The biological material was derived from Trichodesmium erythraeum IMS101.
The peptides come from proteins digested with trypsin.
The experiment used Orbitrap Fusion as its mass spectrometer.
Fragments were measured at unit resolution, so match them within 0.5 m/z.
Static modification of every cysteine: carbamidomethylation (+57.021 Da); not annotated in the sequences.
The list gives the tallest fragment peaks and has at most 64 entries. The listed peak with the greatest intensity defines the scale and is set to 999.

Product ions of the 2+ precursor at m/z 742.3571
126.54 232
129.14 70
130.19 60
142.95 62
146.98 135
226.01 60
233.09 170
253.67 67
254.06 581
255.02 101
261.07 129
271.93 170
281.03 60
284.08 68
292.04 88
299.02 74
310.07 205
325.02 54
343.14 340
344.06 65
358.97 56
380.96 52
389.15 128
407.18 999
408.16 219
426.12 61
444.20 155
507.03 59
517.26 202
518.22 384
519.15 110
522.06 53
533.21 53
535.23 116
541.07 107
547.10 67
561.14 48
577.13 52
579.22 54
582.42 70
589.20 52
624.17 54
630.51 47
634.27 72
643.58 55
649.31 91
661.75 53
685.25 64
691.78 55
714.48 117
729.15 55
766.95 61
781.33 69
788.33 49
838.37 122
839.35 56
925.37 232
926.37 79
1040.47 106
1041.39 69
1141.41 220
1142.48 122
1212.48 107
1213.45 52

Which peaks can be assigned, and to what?
146.98: y_1 +K, 310.07: y_2 +Y, 407.18: y_3 +P, 535.23: y_4 +Q, 634.27: y_5 +V, 781.33: y_6 +F, 838.37: y_7 +G, 925.37: y_8 +S, 1040.47: y_9 +D, 1141.41: y_10 +T, 1212.48: y_11 +A, 271.93: b_2 +[Acetyl]-TQ, 343.14: b_3 +A, 444.20: b_4 +T, 292.04: y_2-H2O, 389.15: y_3-H2O, 517.26: y_4-H2O, 518.22: y_4-NH3, 254.06: b_2-H2O, 325.02: b_3-H2O, 426.12: b_4-H2O, 541.07: b_5-H2O, 685.25: b_7-H2O, 408.16: y_3 13C, 519.15: y_4-NH3 13C, 839.35: y_7 13C, 926.37: y_8 13C, 1041.39: y_9 13C, 1142.48: y_10 13C, 1213.45: y_11 13C

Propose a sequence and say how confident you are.
[Acetyl]-TQATDSGFVQPYK 99%

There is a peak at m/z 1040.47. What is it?
The signal at m/z 1040.47 is annotated y_9: the last 9 residues (DSGFVQPYK), charge 1+.

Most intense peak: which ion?
The signal at m/z 407.18 is annotated y_3: the last 3 residues (PYK), charge 1+.

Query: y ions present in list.
y1, y2, y3, y4, y5, y6, y7, y8, y9, y10 and y11.

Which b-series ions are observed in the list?
b2, b3 and b4.